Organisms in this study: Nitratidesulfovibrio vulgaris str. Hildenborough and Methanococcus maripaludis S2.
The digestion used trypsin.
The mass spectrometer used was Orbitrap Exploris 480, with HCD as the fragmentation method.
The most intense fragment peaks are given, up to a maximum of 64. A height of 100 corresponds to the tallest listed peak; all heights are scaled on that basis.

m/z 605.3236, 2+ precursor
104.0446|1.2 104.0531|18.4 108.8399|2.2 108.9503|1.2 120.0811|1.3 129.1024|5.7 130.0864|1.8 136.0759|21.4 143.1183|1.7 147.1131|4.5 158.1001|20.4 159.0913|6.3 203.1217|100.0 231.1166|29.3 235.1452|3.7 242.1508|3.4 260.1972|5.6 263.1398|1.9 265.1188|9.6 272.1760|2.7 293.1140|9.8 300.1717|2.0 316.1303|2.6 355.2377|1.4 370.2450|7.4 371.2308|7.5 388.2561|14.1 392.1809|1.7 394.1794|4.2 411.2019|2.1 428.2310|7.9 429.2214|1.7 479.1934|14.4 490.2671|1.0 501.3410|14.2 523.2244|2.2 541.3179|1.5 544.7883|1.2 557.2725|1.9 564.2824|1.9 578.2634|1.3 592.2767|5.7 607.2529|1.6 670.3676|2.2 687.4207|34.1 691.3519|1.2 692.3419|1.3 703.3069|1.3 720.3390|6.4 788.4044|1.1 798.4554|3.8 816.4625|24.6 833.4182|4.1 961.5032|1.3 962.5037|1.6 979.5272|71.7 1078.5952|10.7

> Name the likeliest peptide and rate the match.
MVYEWIQLK 99%

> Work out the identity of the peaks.
Imm-M at 104.0531, y_1-H2O at 129.1024, y_1-NH3 at 130.0864, Imm-Y at 136.0759, y_1 at 147.1131, Imm-W at 159.0913, a_2 at 203.1217, b_2 at 231.1166, int VY-CO at 235.1452, int IQ at 242.1508, y_2 at 260.1972, int VY at 263.1398, int YE-CO at 265.1188, int WI-CO at 272.1760, int YE at 293.1140, int WI at 300.1717, int EW at 316.1303, int IQL at 355.2377, y_3-H2O at 370.2450, y_3-NH3 at 371.2308, y_3 at 388.2561, int VYE at 392.1809, b_3 at 394.1794, int WIQ at 428.2310, int YEW at 479.1934, y_7 2+ at 490.2671, y_4 at 501.3410, b_4 at 523.2244, int WIQL at 541.3179, int EWIQ at 557.2725, int VYEW at 578.2634, int YEWI at 592.2767, y_5 at 687.4207, y_6-H2O at 798.4554, y_6 at 816.4625, y_7-NH3 at 962.5037, y_7 at 979.5272, y_8 at 1078.5952